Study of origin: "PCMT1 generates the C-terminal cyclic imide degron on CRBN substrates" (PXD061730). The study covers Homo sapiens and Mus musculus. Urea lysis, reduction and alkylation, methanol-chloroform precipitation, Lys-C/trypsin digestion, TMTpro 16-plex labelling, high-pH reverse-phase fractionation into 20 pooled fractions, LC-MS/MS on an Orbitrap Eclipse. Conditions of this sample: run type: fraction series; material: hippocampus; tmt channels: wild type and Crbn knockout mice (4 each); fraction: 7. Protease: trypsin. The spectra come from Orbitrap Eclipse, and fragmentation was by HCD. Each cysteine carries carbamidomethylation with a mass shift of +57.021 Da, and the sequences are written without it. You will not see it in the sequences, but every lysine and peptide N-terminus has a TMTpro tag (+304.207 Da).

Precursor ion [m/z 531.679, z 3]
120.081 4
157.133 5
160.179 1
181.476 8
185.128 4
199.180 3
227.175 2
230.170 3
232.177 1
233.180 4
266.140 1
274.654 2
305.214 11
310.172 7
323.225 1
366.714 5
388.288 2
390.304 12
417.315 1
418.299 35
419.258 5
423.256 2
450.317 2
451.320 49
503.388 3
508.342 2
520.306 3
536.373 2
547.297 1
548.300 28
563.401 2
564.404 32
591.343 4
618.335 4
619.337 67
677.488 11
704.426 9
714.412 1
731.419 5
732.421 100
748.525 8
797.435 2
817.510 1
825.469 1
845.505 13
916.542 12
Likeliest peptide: NEALIALLK (near certain)
Mods: only the fixed ones; Molecular formula: C61[13C]14H131N13[15N]4O19; Monoisotopic mass: 1592.0158 Da; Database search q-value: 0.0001; Protein match: Plastin-1 (Pls1, Q3V0K9); Residues: 247-255; Taxon: Mus musculus; Neutral mass: 1592.015 Da; Order not shown by the fragments: none
Annotated peaks:
ion	m/z
int(AL-CO)	157.133
int(AL)	185.128
int(LI-CO)	199.180
int(LI)	227.175
whole tag	305.214
b1	419.258
y1	451.320
a2	520.306
b2	548.300
y2	564.404
a3	591.343
b3	619.337
y3	677.488
a4	704.426
b4-H2O	714.412
b4	732.421
y4	748.525
a5	817.510
b5	845.505
b6	916.542